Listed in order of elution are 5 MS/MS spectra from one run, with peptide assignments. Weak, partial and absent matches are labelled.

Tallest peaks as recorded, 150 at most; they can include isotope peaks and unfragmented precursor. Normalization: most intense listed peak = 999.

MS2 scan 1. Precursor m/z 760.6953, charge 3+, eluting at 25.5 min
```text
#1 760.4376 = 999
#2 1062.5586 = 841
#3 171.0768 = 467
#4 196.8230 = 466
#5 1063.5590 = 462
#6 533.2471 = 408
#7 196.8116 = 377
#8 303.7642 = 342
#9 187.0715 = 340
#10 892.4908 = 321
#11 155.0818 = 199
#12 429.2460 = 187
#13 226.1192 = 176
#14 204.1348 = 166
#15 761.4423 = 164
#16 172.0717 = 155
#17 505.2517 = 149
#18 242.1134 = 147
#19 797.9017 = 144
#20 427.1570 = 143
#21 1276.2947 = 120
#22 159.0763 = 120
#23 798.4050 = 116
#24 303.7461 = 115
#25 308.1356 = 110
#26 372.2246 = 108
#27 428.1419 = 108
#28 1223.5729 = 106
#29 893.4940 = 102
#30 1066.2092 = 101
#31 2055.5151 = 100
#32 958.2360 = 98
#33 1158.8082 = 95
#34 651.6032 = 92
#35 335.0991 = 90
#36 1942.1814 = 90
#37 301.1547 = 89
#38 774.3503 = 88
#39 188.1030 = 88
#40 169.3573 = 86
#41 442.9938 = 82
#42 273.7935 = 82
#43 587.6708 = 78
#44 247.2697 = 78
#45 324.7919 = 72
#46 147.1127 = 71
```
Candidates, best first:
  GENGSP(ox)GAPGAP(ox)GHP(ox)GPP(ox)GPVGPAGK | 20%
  GENGSP(ox)GAP(ox)GAPGHP(ox)GPP(ox)GPVGPAGK | 15%
The peaks do not settle the modification site.
Neutral mass: 2279.064 Da
Ions assigned, taking the likeliest candidate:
ion	m/z
y12	1062.5586
y12 isotope	1063.5590
PGAP(ox)GH internal	533.2471
b2	187.0715
y10	892.4908
y5	429.2460
GAP internal	226.1192
y2	204.1348
P(ox)GA internal	242.1134
y18^2	797.9017
b5-H2O	427.1570
a2	159.0763
y18^2 isotope	798.4050
P(ox)GH internal	308.1356
y4	372.2246
b5-NH3	428.1419
y10 isotope	893.4940
y1	147.1127

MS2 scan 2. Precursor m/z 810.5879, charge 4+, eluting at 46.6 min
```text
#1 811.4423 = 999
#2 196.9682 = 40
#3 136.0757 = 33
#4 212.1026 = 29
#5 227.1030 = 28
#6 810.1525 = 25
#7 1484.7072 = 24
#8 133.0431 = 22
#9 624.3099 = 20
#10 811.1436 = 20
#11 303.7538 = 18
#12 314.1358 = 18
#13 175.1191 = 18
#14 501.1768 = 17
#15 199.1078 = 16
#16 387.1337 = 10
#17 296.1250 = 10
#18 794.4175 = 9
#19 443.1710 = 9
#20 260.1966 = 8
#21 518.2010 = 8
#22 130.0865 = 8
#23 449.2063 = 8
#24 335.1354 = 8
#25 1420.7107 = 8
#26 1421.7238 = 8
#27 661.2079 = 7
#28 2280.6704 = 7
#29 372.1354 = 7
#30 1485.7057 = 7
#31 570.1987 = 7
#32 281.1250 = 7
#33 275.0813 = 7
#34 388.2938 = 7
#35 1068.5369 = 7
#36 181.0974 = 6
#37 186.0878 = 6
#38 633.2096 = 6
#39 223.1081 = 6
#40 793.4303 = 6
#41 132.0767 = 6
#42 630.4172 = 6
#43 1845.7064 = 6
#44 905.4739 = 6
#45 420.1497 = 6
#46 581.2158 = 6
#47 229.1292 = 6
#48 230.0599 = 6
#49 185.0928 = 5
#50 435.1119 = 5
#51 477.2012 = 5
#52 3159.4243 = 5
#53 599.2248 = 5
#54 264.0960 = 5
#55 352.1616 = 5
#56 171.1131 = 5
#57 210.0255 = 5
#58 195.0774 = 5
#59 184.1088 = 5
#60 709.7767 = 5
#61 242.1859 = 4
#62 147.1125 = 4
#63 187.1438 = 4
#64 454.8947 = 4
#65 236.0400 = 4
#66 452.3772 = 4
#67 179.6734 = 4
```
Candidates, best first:
  SSPNC(cam)APEC(cam)N(deam)C(cam)PESYPTAM(ox)YC(cam)DELKLK selected as M+1 | 45%
  SSPNC(cam)APEC(cam)NC(cam)PESYPTAM(ox)YC(cam)DELKLK selected as M+2 | 30%
  SSPNC(cam)APEC(cam)NC(cam)PESYP(ox)TAMYC(cam)DELKLK selected as M+2 | 10%
Neutral mass: 3238.322 Da (M+1 peak)
Ions assigned, taking the likeliest candidate:
ion	m/z
imm Y	136.0757
y12	1484.7072
imm C(cam)	133.0431
y2	260.1966
y1-NH3	130.0865
y12-CH4SO	1420.7107
y12-CH4SO isotope	1421.7238
y12 isotope	1485.7057
y3	388.2938
y8	1068.5369
y5	630.4172
y7	905.4739
b6-H2O	599.2248
y2-H2O	242.1859
y1	147.1125

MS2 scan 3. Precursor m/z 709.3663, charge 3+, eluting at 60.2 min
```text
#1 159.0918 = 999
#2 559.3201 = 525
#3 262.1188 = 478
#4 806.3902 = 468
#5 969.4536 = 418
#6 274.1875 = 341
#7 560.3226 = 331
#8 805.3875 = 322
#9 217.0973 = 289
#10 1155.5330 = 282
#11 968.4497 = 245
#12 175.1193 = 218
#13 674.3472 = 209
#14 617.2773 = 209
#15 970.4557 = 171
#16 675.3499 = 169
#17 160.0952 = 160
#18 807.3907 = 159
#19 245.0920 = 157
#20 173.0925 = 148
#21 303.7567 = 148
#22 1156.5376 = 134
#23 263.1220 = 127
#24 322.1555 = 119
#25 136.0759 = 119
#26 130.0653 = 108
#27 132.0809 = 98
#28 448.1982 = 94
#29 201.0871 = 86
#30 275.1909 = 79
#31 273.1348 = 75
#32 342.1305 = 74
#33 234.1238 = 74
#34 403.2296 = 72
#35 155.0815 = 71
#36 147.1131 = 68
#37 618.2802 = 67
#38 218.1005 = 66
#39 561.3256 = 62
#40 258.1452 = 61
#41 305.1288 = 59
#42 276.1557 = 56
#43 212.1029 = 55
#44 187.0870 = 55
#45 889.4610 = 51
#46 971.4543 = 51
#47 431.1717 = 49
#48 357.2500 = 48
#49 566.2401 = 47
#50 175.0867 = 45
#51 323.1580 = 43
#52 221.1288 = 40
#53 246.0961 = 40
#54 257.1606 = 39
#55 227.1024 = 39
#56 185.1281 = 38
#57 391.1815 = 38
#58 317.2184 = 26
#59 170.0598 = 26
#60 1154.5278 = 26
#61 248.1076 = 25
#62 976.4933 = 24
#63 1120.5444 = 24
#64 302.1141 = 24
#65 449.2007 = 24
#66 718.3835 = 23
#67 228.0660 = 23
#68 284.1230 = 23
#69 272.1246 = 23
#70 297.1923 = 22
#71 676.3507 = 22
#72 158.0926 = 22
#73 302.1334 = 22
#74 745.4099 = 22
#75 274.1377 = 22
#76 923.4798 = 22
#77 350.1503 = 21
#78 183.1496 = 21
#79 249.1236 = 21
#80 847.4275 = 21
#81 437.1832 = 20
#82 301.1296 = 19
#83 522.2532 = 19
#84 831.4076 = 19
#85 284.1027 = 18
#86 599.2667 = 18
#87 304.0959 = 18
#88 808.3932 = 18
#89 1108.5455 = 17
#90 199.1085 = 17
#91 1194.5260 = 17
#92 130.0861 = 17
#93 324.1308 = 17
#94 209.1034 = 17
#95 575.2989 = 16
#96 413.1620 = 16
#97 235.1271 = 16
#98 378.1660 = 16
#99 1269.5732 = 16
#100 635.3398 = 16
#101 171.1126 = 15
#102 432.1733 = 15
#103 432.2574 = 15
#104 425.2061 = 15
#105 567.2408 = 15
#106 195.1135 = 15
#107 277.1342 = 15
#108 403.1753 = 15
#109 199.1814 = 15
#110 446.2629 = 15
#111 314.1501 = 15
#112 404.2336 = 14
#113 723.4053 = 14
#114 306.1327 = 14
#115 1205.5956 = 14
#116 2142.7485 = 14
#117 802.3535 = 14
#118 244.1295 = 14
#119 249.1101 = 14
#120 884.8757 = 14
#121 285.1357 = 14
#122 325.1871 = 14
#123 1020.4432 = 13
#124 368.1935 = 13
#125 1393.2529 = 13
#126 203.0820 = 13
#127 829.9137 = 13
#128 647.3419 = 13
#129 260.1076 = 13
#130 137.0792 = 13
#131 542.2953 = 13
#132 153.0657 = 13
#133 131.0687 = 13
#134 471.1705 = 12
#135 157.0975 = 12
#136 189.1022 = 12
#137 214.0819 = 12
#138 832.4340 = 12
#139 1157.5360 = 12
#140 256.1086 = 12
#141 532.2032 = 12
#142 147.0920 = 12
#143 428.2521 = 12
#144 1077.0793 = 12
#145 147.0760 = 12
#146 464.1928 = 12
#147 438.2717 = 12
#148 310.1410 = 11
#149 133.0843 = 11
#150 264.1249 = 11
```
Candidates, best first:
  IAWPPPTELGSSGSGLEEGIK selected as M+1 | 85%
Source protein: LIM domain and actin binding 1 (LIMA1, F6R0Q5)
Neutral mass: 2125.077 Da (M+1 peak)
Order not shown by the fragments: I1-A2, W3-L9, G10-S11, G15-L16, G19-I20
Ions assigned:
ion	m/z
imm W	159.0918
imm W isotope	160.0952
y1	147.1131
y9	889.4610
b2	185.1281
y3	317.2184
y10	976.4933
y12	1120.5444
y7	745.4099
y1-NH3	130.0861
y5	575.2989
y4	446.2629
y8	832.4340
y4-H2O	428.2521

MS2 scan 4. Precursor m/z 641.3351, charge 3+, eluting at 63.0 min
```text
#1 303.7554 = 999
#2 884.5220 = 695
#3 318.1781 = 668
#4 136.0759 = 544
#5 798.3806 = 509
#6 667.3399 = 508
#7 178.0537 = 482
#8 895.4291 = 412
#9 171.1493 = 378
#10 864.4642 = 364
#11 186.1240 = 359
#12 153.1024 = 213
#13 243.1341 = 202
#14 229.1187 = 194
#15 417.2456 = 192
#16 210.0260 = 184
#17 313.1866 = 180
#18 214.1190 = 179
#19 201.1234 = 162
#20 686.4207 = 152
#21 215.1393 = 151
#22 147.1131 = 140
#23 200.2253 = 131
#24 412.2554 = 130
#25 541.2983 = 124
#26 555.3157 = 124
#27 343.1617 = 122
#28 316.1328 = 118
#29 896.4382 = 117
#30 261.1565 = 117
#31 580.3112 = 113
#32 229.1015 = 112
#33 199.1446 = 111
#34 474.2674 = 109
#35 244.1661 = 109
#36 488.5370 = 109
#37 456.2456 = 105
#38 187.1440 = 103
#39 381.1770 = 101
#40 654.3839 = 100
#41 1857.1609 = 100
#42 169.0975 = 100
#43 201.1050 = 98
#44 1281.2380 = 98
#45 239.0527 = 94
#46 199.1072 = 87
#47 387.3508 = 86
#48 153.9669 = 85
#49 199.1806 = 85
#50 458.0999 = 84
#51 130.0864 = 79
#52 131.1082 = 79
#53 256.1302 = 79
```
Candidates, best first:
  VVNVEIIEEPMSYVGGGK selected as M+2 | 99%
Source protein: Synemin (SYNM, A0A9L0S1K2)
Neutral mass: 1920.983 Da (M+2 peak)
Order not shown by the fragments: I7-E9
Ions assigned:
ion	m/z
y4	318.1781
imm Y	136.0759
y8	798.3806
y7	667.3399
y9	895.4291
a2	171.1493
y2-H2O	186.1240
y5	417.2456
b3	313.1866
VGG internal	214.1190
y1	147.1131
b4	412.2554
b5	541.2983
NVE internal	343.1617
PMS internal	316.1328
y9 isotope	896.4382
y3	261.1565
y6	580.3112
b2	199.1446
NVEI internal	456.2456
b6	654.3839
y1-NH3	130.0864

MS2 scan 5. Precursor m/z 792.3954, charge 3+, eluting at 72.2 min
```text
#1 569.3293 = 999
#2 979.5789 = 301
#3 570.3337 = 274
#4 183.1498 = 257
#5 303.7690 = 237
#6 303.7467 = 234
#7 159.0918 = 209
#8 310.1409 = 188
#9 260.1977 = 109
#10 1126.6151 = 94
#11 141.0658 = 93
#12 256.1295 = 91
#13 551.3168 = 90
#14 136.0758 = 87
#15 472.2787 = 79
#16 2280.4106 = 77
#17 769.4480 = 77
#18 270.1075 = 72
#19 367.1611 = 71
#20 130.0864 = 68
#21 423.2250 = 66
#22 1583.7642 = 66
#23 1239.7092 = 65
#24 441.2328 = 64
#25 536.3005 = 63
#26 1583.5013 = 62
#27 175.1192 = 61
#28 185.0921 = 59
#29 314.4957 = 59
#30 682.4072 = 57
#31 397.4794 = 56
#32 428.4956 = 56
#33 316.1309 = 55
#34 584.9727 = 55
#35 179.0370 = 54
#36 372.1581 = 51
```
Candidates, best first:
  GTEAAGTTMWEIM(ox)PISLPPDLK selected as M+1 | 85%
Neutral mass: 2374.164 Da (M+1 peak)
Order not shown by the fragments: G1-E11, P14-I15, P19-D20, L21-K22
Ions assigned:
ion	m/z
y5	569.3293
y9	979.5789
y5 isotope	570.3337
imm W	159.0918
PPD internal	310.1409
y2	260.1977
y10	1126.6151
b2-H2O	141.0658
y5-H2O	551.3168
y4	472.2787
y7	769.4480
b3-H2O	270.1075
y1-NH3	130.0864
LPPD internal	423.2250
y11	1239.7092
y6	682.4072
WE internal	316.1309

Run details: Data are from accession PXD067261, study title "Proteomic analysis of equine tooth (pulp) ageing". The sample under study is from Equus caballus. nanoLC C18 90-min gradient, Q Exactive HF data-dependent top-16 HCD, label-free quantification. Recorded for this sample: material: dental pulp of cheek tooth; extract: guanidine hydrochloride extract. The peptides result from digestion with trypsin. Note that the instrument was Q Exactive HF.